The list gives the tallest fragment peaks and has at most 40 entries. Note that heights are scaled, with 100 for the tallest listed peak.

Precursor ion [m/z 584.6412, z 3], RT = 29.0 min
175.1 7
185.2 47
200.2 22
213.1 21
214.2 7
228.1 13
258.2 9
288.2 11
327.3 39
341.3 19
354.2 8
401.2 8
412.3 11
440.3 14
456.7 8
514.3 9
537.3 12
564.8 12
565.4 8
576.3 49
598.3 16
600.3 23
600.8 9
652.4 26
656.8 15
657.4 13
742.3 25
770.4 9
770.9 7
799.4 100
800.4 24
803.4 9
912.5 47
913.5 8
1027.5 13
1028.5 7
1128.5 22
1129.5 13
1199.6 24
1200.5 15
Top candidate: IVNLLATDLGGSGGGHDR
Reliability: almost certain
Molecular formula: C73H122N24O26 | Matched intensity: 68% | Backbone bonds with an ion: 11 of 17 | From protein: Phosphoesterase DHHA1 (Nmar_1098, A9A4L6) | Location: 340-357 | Measured neutral mass: 1750.902 Da
Peak annotations: y9 = 799.4; a2 = 185.2; y10 = 912.5; b3 = 327.3; y8 = 742.3; y13 = 1199.6; y9 M+1 = 800.4; y13++ = 600.3; y12 = 1128.5; b2 = 213.1; y6 = 598.3; y14++ = 656.8; y13 M+1 = 1200.5; b4 = 440.3; y12 M+1 = 1129.5; y11 = 1027.5; y12++ = 564.8; y11++ or y16+++ = 514.3; y16++ = 770.4; y10++ = 456.7; y10 M+1 = 913.5; y1 = 175.1; y11 M+1 = 1028.5

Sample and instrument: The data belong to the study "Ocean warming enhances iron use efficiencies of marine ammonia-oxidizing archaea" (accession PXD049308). The sample originates from Nitrosopumilus maritimus SCM1. Protease used: trypsin. Measured on Orbitrap Fusion. Fragment m/z values are accurate only to about 0.5.